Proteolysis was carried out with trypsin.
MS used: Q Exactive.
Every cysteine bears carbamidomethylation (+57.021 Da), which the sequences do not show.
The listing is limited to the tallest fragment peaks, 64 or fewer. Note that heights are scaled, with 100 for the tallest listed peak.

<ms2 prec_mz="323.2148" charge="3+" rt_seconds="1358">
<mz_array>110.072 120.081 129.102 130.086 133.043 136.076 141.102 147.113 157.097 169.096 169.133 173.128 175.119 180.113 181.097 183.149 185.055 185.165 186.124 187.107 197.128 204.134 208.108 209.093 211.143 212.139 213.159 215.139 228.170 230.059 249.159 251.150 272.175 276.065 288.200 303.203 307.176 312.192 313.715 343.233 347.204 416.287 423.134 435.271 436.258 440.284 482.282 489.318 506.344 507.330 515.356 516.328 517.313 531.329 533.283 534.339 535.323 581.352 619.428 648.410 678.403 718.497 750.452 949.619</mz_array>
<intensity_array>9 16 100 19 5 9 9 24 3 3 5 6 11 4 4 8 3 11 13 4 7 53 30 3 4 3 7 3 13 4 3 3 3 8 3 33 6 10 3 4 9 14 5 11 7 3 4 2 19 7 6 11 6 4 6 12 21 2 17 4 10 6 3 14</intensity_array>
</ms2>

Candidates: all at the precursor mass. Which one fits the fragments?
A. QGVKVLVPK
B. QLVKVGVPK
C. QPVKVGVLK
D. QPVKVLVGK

QPVKVLVGK, candidate D.

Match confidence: 99%
Labelled peaks:
ion	m/z
y1-H2O	129.10
y1-NH3	130.09
y1	147.11
y2-H2O	186.12
y2-NH3	187.11
y2	204.13
b2-H2O	208.11
b2-NH3	209.09
y3	303.20
b3-H2O	307.18
y6-NH3 2+	313.72
y4	416.29
b4-H2O	435.27
b4-NH3	436.26
y5	515.36
b5-H2O	534.34
b5-NH3	535.32
b6-NH3	648.41